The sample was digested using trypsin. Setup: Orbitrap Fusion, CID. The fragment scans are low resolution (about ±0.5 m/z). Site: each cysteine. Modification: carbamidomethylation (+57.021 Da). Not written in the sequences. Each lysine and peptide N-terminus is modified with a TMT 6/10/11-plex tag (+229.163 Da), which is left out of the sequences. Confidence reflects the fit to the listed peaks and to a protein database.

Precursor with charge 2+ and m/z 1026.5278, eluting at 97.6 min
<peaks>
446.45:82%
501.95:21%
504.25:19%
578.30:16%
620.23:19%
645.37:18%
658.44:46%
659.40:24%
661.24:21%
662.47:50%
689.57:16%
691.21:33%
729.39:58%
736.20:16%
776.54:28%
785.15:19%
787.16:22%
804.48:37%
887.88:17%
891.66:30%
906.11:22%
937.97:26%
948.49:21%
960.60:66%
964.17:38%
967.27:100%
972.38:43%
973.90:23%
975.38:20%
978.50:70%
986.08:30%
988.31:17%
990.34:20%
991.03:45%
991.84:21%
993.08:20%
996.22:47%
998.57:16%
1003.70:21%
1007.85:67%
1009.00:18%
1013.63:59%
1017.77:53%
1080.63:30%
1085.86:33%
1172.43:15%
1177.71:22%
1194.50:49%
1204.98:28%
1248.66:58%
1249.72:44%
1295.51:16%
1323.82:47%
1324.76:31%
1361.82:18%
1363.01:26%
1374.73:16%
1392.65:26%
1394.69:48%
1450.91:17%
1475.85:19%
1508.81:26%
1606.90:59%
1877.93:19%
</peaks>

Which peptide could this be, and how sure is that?
SESSAIYLNEAPDSIAR, 99%

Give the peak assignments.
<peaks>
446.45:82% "y4 or b2"
501.95:21% "unknown"
504.25:19% "unknown"
578.30:16% "unknown"
620.23:19% "b4"
645.37:18% "unknown"
658.44:46% "y6"
659.40:24% "y6 13C"
661.24:21% "unknown"
662.47:50% "unknown"
689.57:16% "unknown"
691.21:33% "b5"
729.39:58% "y7"
736.20:16% "unknown"
776.54:28% "a6"
785.15:19% "unknown"
787.16:22% "unknown"
804.48:37% "b6"
887.88:17% "unknown"
891.66:30% "unknown"
906.11:22% "unknown"
937.97:26% "unknown"
948.49:21% "unknown"
960.60:66% "unknown"
964.17:38% "unknown"
967.27:100% "b7"
972.38:43% "y9"
973.90:23% "unknown"
975.38:20% "unknown"
978.50:70% "unknown"
986.08:30% "unknown"
988.31:17% "unknown"
990.34:20% "unknown"
991.03:45% "unknown"
991.84:21% "unknown"
993.08:20% "unknown"
996.22:47% "unknown"
998.57:16% "unknown"
1003.70:21% "unknown"
1007.85:67% "unknown"
1009.00:18% "unknown"
1013.63:59% "unknown"
1017.77:53% "precursor-H2O^2"
1080.63:30% "b8"
1085.86:33% "y10"
1172.43:15% "unknown"
1177.71:22% "b9-NH3"
1194.50:49% "b9"
1204.98:28% "unknown"
1248.66:58% "y11"
1249.72:44% "y11 13C"
1295.51:16% "unknown"
1323.82:47% "b10"
1324.76:31% "b10 13C"
1361.82:18% "y12"
1363.01:26% "unknown"
1374.73:16% "unknown"
1392.65:26% "unknown"
1394.69:48% "b11"
1450.91:17% "unknown"
1475.85:19% "unknown"
1508.81:26% "unknown"
1606.90:59% "y15"
1877.93:19% "b16"
</peaks>